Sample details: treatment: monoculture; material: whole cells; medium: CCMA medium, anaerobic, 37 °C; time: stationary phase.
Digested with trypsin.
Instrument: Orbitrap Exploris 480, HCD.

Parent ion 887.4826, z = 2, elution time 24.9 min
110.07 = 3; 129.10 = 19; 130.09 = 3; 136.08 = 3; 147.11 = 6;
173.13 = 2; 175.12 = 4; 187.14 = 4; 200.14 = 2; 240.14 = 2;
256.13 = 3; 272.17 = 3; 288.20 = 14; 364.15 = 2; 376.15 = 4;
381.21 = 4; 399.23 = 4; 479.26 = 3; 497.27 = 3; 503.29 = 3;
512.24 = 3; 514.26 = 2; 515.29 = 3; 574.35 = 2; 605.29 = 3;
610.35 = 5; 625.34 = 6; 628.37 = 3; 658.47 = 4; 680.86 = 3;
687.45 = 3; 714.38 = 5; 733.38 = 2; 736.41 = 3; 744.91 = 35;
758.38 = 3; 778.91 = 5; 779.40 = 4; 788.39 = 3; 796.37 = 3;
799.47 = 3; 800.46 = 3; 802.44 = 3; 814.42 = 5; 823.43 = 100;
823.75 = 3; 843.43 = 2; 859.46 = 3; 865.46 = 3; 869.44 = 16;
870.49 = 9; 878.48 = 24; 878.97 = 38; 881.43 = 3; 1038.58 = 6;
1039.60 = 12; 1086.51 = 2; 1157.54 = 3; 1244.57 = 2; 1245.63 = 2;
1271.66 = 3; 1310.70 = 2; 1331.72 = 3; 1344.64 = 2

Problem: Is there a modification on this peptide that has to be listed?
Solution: The answer is no.

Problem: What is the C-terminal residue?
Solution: It is lysine (K).

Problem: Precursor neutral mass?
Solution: Result 1772.951 Da; calc: (m/z − 1.00728) × 2.

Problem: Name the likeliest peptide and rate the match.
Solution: LGDLIMLRETEREAK, almost certain

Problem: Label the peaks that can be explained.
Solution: 147.11 is y1 | 503.29 is y4 | 733.38 is y6 | 744.91 is y12^2+ | 802.44 is y13^2+ | 399.23 is b4 | 1271.66 is b11 | 714.38 is b12^2+ | 778.91 is b13^2+ | 814.42 is b14^2+ | 129.10 is y1-H2O | 130.09 is y1-NH3 | 1245.63 is y10-NH3 | 736.41 is y12-NH3^2+ | 381.21 is b4-H2O | 625.34 is b6-H2O | 878.48 is precursor-H2O^2+ | 878.97 is precursor-NH3^2+

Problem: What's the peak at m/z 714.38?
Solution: m/z: 714.38 | Ion: b12^2+ | Description: the first 12 residues (LGDLIMLRETER), charge 2+

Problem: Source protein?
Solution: Small ribosomal subunit protein eS28 (rps28e, Q6LZI8, Methanococcus maripaludis), residues 55 to 69.

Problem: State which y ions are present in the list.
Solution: y1, y4, y6, y12 and y13.

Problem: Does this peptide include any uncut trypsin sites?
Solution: After R8 and R12; 2 in total.